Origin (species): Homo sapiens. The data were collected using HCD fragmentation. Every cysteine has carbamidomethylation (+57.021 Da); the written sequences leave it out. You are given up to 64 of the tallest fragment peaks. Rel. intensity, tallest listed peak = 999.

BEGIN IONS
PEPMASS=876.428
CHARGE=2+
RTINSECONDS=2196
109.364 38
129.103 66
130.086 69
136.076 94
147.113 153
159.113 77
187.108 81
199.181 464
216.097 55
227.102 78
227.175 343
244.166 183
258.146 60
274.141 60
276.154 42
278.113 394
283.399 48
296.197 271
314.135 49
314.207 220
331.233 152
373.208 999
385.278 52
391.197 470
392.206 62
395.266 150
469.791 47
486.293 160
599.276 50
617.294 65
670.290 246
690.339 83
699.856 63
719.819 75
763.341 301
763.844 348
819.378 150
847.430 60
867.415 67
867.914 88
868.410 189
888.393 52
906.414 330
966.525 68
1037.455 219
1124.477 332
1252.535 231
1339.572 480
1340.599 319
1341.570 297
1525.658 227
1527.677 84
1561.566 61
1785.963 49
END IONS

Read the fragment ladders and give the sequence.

The neutral mass is 1750.841 Da for the 2+ precursor at m/z 876.428.

Take water plus a proton (19.018) as the start and read the y series from the C-terminus:
y1 147.113: +128.095 = K
y2 276.154: +129.041 = E
y ion 690.339: +414.185 = residues left unassigned
y ion 819.378: +129.039 = E
y ion 906.414: +87.036 = S
y ion 1037.455: +131.041 = M
y ion 1124.477: +87.022 = S
y ion 1252.535: +128.058 = Q
y ion 1339.572: +87.037 = S
y ion 1525.658: +186.086 = a gap consistent with W, or S + V
MH+ - last y ion: 226.19 = residues left unassigned

b ladder (N-terminus first), start = proton (1.007):
b2 227.175: +226.168 = a gap consistent with L/I + L/I
b3 314.207: +87.032 = S

The complement of y 1339.572 lies 99.08 from b 314.207: V

These steps get as far as [226.168 Da]SVSQSMSE[414.185 Da]EK, leaving the gaps open.

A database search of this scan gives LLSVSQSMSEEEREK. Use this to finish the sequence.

226.168 = LL (calculated 226.168)
414.185 = EER (calculated 414.186)
The peptide's calculated mass is 1750.841 Da.

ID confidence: firm
Annotation: 1339.572 y11, 199.181 a2, 763.844 y13++ isotope, 227.175 b2, 1124.477 y9, 906.414 y7, 763.341 y13++, 296.197 b3-H2O, 670.290 y11++, 1252.535 y10, 1525.658 y13, 314.207 b3, 1037.455 y8, 147.113 y1, 395.266 b4-H2O, 819.378 y6, 867.914 p-NH3++, 690.339 y5, 187.108 internal SV, 159.113 internal SV-CO, 719.819 y12++, 130.086 y1-NH3, 867.415 p-H2O++, 129.103 y1-H2O, 258.146 y2-H2O, 274.141 internal SVS, 216.097 internal SQ, 888.393 y7-H2O, 276.154 y2